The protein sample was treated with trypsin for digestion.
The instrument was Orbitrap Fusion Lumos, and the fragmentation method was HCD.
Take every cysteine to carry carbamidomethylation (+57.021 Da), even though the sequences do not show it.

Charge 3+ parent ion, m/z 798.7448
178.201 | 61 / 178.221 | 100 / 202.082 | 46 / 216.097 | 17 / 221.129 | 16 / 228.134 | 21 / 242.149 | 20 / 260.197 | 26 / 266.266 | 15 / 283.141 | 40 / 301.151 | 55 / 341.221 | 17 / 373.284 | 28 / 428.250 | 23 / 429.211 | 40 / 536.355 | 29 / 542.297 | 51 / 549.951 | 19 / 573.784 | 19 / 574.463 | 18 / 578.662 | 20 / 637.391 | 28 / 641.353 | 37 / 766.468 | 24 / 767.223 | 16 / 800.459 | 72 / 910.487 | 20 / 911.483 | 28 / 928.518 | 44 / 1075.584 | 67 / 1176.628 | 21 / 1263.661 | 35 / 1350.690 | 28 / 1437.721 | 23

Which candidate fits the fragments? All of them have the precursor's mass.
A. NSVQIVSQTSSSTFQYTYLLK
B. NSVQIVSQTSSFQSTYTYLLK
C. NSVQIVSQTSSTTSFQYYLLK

Candidate A: NSVQIVSQTSSSTFQYTYLLK.

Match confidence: firm
Matched peaks: 800.459 is y6, 1075.584 is y8, 301.151 is b3, 542.297 is b5, 202.082 is b2, 928.518 is y7, 283.141 is b3-H2O, 429.211 is b4, 641.353 is b6, 1263.661 is y10, 536.355 is y4, 637.391 is y5, 1350.690 is y11, 911.483 is y7-NH3, 373.284 is y3, 260.197 is y2, 428.250 is int. SVQI, 1437.721 is y12, 228.134 is int. VQ, 1176.628 is y9, 242.149 is int. QI, 341.221 is int. VQI, 216.097 is int. SQ